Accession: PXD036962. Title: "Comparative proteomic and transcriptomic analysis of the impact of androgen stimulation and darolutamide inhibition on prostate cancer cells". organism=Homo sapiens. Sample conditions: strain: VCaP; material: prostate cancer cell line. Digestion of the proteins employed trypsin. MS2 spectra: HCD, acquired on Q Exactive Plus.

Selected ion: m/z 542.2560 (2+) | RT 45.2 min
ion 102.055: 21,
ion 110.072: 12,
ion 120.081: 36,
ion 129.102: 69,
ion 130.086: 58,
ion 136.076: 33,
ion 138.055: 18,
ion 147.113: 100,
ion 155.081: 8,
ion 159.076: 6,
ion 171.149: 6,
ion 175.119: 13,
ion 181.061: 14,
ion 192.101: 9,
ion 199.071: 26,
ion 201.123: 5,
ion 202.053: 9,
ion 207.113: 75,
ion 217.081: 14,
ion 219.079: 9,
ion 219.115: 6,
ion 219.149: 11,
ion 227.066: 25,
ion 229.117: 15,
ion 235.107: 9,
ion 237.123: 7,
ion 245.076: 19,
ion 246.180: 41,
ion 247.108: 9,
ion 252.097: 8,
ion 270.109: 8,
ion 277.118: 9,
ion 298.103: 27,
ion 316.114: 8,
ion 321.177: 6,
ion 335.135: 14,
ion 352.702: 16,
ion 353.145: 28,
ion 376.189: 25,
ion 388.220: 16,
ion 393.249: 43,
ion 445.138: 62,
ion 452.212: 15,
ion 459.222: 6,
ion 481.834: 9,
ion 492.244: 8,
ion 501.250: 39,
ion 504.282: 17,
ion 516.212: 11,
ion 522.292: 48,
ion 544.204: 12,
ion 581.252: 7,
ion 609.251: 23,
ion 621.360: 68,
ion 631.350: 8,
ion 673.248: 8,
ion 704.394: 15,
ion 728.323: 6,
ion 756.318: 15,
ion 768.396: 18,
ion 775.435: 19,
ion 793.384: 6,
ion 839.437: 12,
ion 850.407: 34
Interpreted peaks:
147.113: y1
246.180: y2
393.249: y3
522.292: y4
621.360: y5
768.396: y6
839.437: y7
245.076: b2
316.114: b3
129.102: y1-H2O
130.086: y1-NH3
504.282: y4-H2O
704.394: y6-CH4SO
376.189: y6-NH3++
775.435: y7-CH4SO
227.066: b2-H2O
298.103: b3-H2O
445.138: b4-H2O
544.204: b5-H2O
673.248: b6-H2O
102.055: a1
217.081: a2
201.123: internal VE-CO
219.079: internal AM(ox)
219.115: internal M(ox)V-CO
229.117: internal VE
247.108: internal M(ox)V
277.118: internal EF
120.081: immonium F
Candidates:
1. EDAM(ox)VEFVK (confidence 99%)
Formula: C47H74N10O17S
Calculated monoisotopic mass: 1082.4954 Da
Mass error: +1.9 ppm
Protein's organism: Homo sapiens